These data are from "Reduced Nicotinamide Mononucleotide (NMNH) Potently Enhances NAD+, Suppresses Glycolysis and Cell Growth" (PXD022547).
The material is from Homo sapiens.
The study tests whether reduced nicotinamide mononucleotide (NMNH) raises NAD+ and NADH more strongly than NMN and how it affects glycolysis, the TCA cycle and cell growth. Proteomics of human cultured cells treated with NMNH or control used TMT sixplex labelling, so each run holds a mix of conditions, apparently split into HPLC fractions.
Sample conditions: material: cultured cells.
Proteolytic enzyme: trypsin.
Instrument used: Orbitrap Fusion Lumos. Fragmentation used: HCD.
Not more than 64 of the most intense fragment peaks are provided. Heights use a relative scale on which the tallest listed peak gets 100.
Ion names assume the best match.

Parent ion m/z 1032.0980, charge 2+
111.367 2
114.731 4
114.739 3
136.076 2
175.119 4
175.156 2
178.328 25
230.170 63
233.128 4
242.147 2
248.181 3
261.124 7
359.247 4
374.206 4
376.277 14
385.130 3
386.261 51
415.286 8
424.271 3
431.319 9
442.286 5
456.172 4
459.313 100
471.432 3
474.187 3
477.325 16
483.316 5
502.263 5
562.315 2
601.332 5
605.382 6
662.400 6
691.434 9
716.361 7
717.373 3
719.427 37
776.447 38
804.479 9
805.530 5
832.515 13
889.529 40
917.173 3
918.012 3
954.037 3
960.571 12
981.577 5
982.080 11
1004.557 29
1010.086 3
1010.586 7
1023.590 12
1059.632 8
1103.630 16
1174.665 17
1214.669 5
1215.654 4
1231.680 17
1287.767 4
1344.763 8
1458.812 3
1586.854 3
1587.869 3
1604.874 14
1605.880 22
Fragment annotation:
376.277: y1 +K[TMT6plex]
477.325: y2 +T
605.382: y3 +Q
662.400: y4 +G
776.447: y6 +GG
889.529: y7 +I
1004.557: y8 +D
1103.630: y9 +V
1231.680: y10 +Q
1604.874: y13 +PYI
981.577: y14^2+ +K[TMT6plex]
459.313: b2 +TK[TMT6plex]
719.427: b4 +PY
832.515: b5 +I
960.571: b6 +Q
1059.632: b7 +V
1174.665: b8 +D
1287.767: b9 +I
1344.763: b10 +G
1458.812: b12 +GG
1586.854: b13 +Q
359.247: y1-17
1214.669: y10-17
1587.869: y13-17
442.286: b2-17
431.319: a2
691.434: a4
1023.590: parent-17^2+
233.128: internal PY-28
261.124: internal PY
374.206: internal PYI
502.263: internal PYIQ
601.332: internal PYIQV
716.361: internal PYIQVD
136.076: immonium Y
230.170: cleaved tag
982.080: y14^2+ iso1
1605.880: y13 iso1
Leading candidate: TK[TMT6plex]PYIQVDIGGGQTK[TMT6plex] [high, 99%]
Modifications: a TMT 6/10/11-plex tag on K2 and a TMT 6/10/11-plex tag on K15; Calculated mass: 2062.1828 Da; Precursor error: -0.7 ppm; Intensity explained: 78%; Bonds covered: 13 of 14; From protein: Endoplasmic reticulum chaperone BiP (HSPA5, P11021); Position in protein: 124-138; Protein's organism: Homo sapiens; Neutral mass: 2062.181 Da; Residues the ladder does not order: P3-Y4